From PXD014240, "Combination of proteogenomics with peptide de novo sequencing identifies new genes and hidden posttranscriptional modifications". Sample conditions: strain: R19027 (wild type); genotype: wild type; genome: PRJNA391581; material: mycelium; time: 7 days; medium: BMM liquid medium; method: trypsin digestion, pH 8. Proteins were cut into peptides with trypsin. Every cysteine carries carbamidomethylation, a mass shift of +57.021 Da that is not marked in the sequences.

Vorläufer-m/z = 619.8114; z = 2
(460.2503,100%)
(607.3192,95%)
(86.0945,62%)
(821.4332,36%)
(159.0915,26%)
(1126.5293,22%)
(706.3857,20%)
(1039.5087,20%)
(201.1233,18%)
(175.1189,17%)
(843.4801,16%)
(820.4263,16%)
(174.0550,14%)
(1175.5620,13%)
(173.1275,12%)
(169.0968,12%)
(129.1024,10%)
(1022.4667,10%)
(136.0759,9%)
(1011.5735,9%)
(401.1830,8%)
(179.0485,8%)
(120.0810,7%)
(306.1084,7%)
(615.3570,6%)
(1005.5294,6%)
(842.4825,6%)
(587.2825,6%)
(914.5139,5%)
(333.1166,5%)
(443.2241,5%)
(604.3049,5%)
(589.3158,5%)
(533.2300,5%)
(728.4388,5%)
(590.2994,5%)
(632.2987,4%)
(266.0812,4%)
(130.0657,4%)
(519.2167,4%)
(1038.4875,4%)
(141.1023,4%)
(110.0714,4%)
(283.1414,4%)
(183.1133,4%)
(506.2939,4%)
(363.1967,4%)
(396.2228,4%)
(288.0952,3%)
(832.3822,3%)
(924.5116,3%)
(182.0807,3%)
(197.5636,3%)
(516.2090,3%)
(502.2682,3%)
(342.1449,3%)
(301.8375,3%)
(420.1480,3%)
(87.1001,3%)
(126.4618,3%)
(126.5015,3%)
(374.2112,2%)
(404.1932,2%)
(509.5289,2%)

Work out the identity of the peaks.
[(175.1189, "y1"), (363.1967, "y3"), (460.2503, "y4"), (607.3192, "y5"), (706.3857, "y6"), (820.4263, "y7"), (1038.4875, "y8"), (201.1233, "b2"), (533.2300, "b4"), (632.2987, "b5"), (443.2241, "y4-NH3"), (589.3158, "y5-H2O"), (590.2994, "y5-NH3"), (183.1133, "b2-H2O"), (401.1830, "b3-H2O"), (516.2090, "b4-NH3"), (173.1275, "a2"), (604.3049, "a5"), (288.0952, "internal-SW(diox)-H2O"), (306.1084, "internal-SW(diox)"), (333.1166, "internal-W(diox)N"), (420.1480, "internal-SW(diox)N"), (519.2167, "internal-SW(diox)NV"), (86.0945, "immonium L/I"), (120.0810, "immonium F"), (159.0915, "immonium W")]

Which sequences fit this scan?
LSW(diox)NVFPSTR [probable]

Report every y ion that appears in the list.
y1, y3, y4, y5, y6, y7 and y8.

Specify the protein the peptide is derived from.
Protein transport protein SEC23 (SMACR_04008, A0A8S8ZPE0), residues 21 to 30.

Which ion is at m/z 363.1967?
Ion: y3. m/z: 363.1967. Corresponds to the last 3 residues (STR), charge 1+.

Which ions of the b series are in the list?
b2, b4 and b5.